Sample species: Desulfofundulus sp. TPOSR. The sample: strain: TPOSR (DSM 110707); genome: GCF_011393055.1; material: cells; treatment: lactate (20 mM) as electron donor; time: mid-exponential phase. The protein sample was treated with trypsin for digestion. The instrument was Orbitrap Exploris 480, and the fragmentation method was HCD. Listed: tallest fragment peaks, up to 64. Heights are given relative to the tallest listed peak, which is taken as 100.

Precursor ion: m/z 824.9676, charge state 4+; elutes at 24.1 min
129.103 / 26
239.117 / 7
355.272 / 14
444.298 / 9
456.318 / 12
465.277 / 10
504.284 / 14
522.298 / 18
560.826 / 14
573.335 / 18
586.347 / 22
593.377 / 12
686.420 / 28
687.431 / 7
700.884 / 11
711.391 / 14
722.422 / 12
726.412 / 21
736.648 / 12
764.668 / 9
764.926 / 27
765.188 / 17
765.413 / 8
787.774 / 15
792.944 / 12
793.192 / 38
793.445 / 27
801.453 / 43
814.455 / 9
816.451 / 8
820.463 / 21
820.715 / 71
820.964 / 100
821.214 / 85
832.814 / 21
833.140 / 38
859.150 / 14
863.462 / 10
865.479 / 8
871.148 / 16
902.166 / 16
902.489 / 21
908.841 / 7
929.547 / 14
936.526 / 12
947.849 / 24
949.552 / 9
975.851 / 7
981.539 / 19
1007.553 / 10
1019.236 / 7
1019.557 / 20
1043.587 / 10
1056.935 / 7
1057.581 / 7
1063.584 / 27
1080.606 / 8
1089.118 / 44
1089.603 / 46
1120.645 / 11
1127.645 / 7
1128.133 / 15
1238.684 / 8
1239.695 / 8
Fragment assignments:
239.12	internal TH
355.27	b3
444.30	y4
456.32	b4
465.28	y8(2+)
504.28	b9(2+)
522.30	y9(2+)
560.83	b10(2+)
573.34	y5
586.35	y10(2+)
593.38	b5
686.42	y6
700.88	y13(2+)
722.42	b6
726.41	y20(3+)
764.67	y28(4+)
765.41	y14(2+)
787.77	y22(3+)
792.94	y29(4+)
793.19	y29(4+) isotope
793.45	y29(4+) 2nd isotope
801.45	y7
820.46	p-H2O(4+)
820.72	p-NH3(4+)
820.96	p-NH3(4+) isotope
821.21	p-NH3(4+) 2nd isotope
832.81	b23(3+)
859.15	y24(3+)
863.46	y16(2+)
871.15	b24(3+)
902.17	y25(3+)
908.84	b25(3+)
929.55	y8
936.53	b8
947.85	y26(3+)
981.54	y27(3+)
1007.55	b9
1019.24	y28(3+)
1043.59	y9
1056.94	y29(3+)
1063.58	b20(2+)
1080.61	y20-NH3(2+)
1089.12	y20(2+)
1120.65	b10
1127.65	b21(2+)
1238.68	y23(2+)
1239.70	b23-H2O(2+)
Possible peptides:
* KLITHEVDALPVVRPVEGGDKNKDLEVIGR - 99%
Mods: none
Precursor mass error: +4.9 ppm
Bonds covered: 20 of 29
Neutral mass: 3295.841 Da
Order taken from the database: P11-R14, P15-V16, G18-D20, V27-R30